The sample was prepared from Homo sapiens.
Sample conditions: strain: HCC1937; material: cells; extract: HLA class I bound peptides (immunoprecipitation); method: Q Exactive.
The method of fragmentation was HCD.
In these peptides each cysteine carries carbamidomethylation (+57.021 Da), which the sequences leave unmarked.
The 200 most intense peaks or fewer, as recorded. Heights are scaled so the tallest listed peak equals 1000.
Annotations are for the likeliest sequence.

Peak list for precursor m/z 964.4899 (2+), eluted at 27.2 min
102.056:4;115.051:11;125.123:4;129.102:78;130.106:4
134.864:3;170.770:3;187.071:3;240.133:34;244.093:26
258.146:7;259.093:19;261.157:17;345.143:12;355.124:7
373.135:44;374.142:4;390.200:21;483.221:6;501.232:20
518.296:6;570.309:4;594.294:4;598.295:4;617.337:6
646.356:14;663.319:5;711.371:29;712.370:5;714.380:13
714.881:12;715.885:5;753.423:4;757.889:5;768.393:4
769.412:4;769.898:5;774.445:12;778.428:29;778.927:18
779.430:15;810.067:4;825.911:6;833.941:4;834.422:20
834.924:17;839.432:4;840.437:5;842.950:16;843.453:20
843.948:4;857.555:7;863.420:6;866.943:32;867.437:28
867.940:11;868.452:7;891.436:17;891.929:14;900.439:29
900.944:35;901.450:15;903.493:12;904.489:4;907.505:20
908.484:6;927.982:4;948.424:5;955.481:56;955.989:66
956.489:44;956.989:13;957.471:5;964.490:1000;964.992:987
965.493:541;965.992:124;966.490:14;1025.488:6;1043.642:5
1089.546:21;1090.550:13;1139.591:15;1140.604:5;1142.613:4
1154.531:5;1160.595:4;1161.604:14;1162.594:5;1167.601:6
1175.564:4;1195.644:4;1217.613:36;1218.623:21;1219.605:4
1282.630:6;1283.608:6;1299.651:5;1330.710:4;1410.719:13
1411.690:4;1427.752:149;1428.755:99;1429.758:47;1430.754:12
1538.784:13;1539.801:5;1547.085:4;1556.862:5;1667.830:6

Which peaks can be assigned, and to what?
261.157 [y3 +GGK]; 390.200 [y4 +E]; 518.296 [y5 +K]; 646.356 [y6 +Q]; 774.445 [y7 +K]; 903.493 [y8 +E]; 1089.546 [y10 +GE]; 1160.595 [y11 +A]; 1217.613 [y12 +G]; 1330.710 [y13 +I]; 1427.752 [y14 +P]; 714.380 [y14^2]; 778.428 [y15^2 +K]; 842.950 [y16^2 +E]; 115.051 [b2 +GG]; 244.093 [b3 +E]; 373.135 [b4 +E]; 501.232 [b5 +K]; 711.371 [b7 +PI]; 768.393 [b8 +G]; 839.432 [b9 +A]; 1025.488 [b11 +GE]; 1154.531 [b12 +E]; 1282.630 [b13 +K]; 1538.784 [b15 +QK]; 769.898 [b15^2]; 1667.830 [b16 +E]; 834.422 [b16^2]; 891.436 [b18^2 +GG]; 129.102 [y1-18]; 1410.719 [y14-17]; 833.941 [y16-18^2]; 355.124 [b4-18]; 483.221 [b5-18]; 825.911 [b16-17^2]; 345.143 [a4]; 955.481 [precursor-18^2]; 964.490 [precursor^2]; 187.071 [int GE]; 240.133 [int EK-18]; 258.146 [int EK]; 259.093 [int EE]; 102.056 [imm(E)]; 130.106 [y1-18+i]; 374.142 [b4+i]; 712.370 [b7+i]; 714.881 [y14^2+i]; 778.927 [y15^2+i]; 779.430 [y15^2+2i]; 834.924 [b16^2+i]; 843.453 [y16^2+i]; 843.948 [y16^2+2i]; 904.489 [y8+i]; 955.989 [precursor-18^2+i]; 956.489 [precursor-18^2+2i]; 956.989 [precursor-18^2+3i]; 964.992 [precursor^2+i]; 965.493 [precursor^2+2i]; 965.992 [precursor^2+3i]; 1090.550 [y10+i]; 1218.623 [y12+i]; 1428.755 [y14+i]; 1429.758 [y14+2i]; 1430.754 [y14+3i]

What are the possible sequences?
GGEEKPIGAGEEKQKEGGK (confidence 99%)